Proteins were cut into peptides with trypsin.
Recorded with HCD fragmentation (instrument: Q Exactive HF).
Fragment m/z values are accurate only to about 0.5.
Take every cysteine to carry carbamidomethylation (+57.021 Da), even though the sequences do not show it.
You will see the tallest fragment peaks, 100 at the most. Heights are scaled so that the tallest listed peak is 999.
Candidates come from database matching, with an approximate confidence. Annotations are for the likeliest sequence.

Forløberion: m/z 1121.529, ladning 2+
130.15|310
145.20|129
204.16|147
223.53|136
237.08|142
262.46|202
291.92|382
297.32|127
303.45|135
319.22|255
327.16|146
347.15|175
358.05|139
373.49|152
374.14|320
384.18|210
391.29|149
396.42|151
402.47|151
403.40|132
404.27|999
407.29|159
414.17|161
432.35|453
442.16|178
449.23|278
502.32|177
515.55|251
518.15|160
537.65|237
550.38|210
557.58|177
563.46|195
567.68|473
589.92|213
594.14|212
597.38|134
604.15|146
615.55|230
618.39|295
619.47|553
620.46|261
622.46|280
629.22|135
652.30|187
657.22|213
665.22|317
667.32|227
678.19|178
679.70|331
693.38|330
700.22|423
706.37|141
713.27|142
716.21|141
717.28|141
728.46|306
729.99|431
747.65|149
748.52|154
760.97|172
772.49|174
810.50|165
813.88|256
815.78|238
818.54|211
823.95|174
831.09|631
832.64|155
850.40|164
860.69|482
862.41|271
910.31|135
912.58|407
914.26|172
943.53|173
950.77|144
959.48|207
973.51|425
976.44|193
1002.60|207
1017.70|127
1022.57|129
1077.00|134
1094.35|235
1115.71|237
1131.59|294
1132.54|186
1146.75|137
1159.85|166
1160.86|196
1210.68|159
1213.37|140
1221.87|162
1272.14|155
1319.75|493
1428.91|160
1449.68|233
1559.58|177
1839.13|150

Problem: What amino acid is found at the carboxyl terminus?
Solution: K (lysine).

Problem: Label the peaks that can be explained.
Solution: 319.22 y3 | 432.35 y4 | 618.39 y5 | 860.69 y7 | 973.51 y8 | 1319.75 y11 | 404.27 b3 | 130.15 y1-NH3 | 550.38 b4-NH3

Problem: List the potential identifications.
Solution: FQQYVQECADILEWIGDK - 99%

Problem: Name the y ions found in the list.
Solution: y3, y4, y5, y7, y8 and y11.

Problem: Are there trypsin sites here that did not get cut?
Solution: The peptide contains none.